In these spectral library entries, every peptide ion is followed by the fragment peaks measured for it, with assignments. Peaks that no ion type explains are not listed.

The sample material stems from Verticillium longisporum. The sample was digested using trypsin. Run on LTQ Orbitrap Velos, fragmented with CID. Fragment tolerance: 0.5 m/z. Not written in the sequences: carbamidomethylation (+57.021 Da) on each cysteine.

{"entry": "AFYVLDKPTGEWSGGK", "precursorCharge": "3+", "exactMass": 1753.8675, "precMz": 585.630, "mz": [769.2, 638.1, 572.8, 687.5, 481.2, 760.0, 524.1, 576.3, 918.4, 628.8, 459.9, 513.2, 534.2, 261.2], "intensity": [100, 53, 31, 29, 22, 21, 17, 17, 15, 12, 10, 9, 6, 4], "ion": ["y14^2", "y12^2", "y11-H2O^2 or y11-NH3^2", "y13^2", "b4", "y14-H2O^2", "y10^2", "b5-H2O", "y9", "y12-H2O^2", "y9^2", "y14^3", "y5", "y3"]}
Probability: 0.99

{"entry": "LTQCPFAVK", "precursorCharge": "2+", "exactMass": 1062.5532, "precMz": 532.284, "mz": [523.3, 425.4, 849.5, 721.4, 561.3, 475.7, 917.3, 503.3, 215.2, 832.4, 818.4, 325.3, 246.2, 850.5, 704.4, 187.3, 281.2], "intensity": [100, 45, 33, 28, 17, 12, 11, 10, 5, 4, 3, 3, 3, 3, 3, 2, 2], "ion": ["prec-H2O^2", "y7^2", "y7", "y6", "y5", "y8^2", "b8", "b4", "b2", "y7-NH3", "b7", "b3-H2O", "y2", "y7 13C", "y6-NH3", "a2", "y5^2"]}
Probability: 0.99

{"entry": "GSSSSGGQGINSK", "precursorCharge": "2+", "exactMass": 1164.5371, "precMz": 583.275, "mz": [574.5, 760.5, 348.3, 502.3, 518.4, 511.3, 800.4, 847.4, 703.5, 388.3, 932.5, 630.4, 818.4, 648.2, 934.5, 406.3, 1021.6, 705.3, 1019.5, 445.3, 1001.6, 914.3, 461.4, 743.3, 234.2, 915.2, 761.6, 819.4], "intensity": [100, 40, 37, 34, 29, 25, 24, 20, 19, 16, 15, 14, 13, 11, 11, 8, 6, 6, 6, 5, 5, 5, 5, 4, 4, 2, 2, 2], "ion": ["prec-H2O^2", "y8", "y3", "b7-H2O", "y5", "y11^2", "b10-H2O", "y9", "y7", "b5-H2O", "b11", "b8-H2O", "b10", "b8", "y10", "b5", "y11", "b9", "b12", "b6-H2O", "b12-H2O", "b11-H2O", "y4", "y8-NH3", "y2", "b11-H2O 13C", "y8 13C", "b10 13C"]}
Probability: 0.99

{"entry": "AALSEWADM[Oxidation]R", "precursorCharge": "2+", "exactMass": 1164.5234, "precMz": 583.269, "mz": [694.3, 910.3, 512.3, 508.4, 823.5, 322.2, 472.3, 991.4, 658.4, 454.2, 844.4, 711.3, 1023.6, 640.3], "intensity": [100, 79, 56, 49, 32, 21, 19, 18, 18, 17, 14, 8, 8, 7], "ion": ["y5", "y7", "y8^2", "y4", "y6", "y2", "b5", "b9", "b6", "b5-H2O", "b8", "b7-H2O", "y8", "b6-H2O"]}
Probability: 0.99

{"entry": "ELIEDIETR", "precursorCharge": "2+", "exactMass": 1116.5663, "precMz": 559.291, "mz": [762.4, 405.4, 633.4, 875.4, 438.4, 518.3, 582.3, 276.3, 550.5, 243.1, 338.1, 467.2, 824.4, 744.3, 634.4, 215.2, 175.1, 842.3, 713.4, 387.3, 500.3, 943.4, 225.1, 519.4], "intensity": [100, 83, 66, 32, 27, 27, 26, 24, 21, 15, 13, 12, 9, 9, 5, 5, 5, 4, 4, 3, 3, 3, 3, 2], "ion": ["y6", "y3", "y5", "y7", "y7^2", "y4", "b5-H2O", "y2", "prec-H2O^2", "b2", "b3-H2O", "b4-H2O", "b7-H2O", "y6-H2O", "y5 13C", "a2", "y1", "b7", "b6", "y3-H2O", "y4-H2O", "b8", "b2-H2O", "y4 13C"]}
Probability: 0.99